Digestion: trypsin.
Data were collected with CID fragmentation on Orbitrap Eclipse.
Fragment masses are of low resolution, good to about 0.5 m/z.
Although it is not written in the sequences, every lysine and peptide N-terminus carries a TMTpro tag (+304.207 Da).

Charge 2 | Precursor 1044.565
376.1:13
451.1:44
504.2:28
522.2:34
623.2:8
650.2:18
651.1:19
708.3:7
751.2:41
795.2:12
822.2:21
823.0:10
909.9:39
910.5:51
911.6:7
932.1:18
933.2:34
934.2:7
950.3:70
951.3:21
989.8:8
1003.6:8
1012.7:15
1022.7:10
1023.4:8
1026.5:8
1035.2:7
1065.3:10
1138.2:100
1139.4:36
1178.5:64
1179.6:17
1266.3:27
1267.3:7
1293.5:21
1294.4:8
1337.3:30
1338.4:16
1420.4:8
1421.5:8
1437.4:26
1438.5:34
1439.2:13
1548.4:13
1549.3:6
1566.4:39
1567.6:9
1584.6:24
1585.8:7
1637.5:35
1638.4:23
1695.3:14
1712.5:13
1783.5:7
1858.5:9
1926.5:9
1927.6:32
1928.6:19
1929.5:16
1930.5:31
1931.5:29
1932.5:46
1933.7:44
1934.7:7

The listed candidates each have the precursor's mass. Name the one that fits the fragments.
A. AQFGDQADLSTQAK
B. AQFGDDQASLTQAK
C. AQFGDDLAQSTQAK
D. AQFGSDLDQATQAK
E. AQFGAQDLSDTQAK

The answer is D. Totals of matched b and y ions: 18 for A, 18 for B, 16 for C, 25 for D and 16 for E.

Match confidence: 0.99
Explained peaks:
376.1 b1
451.1 y1
504.2 b2 or y2-18
522.2 y2
623.2 a3
650.2 y3
651.1 b3
708.3 b4
751.2 y4
795.2 b5
822.2 y5
823.0 y5 13C
932.1 y6-18
933.2 y6-17
934.2 y6-17 13C
950.3 y6
951.3 y6 13C
1023.4 b7
1035.2 p-18^2+
1065.3 y7
1138.2 b8
1178.5 y8
1179.6 y8 13C
1266.3 b9
1267.3 b9 13C
1293.5 y9
1294.4 y9 13C
1337.3 b10
1338.4 b10 13C
1420.4 b11-18 or y11-17
1437.4 y11
1438.5 b11
1548.4 b12-18
1549.3 b12-18 13C
1566.4 b12
1567.6 b12 13C
1584.6 y12
1637.5 b13
1638.4 b13 13C
1712.5 y13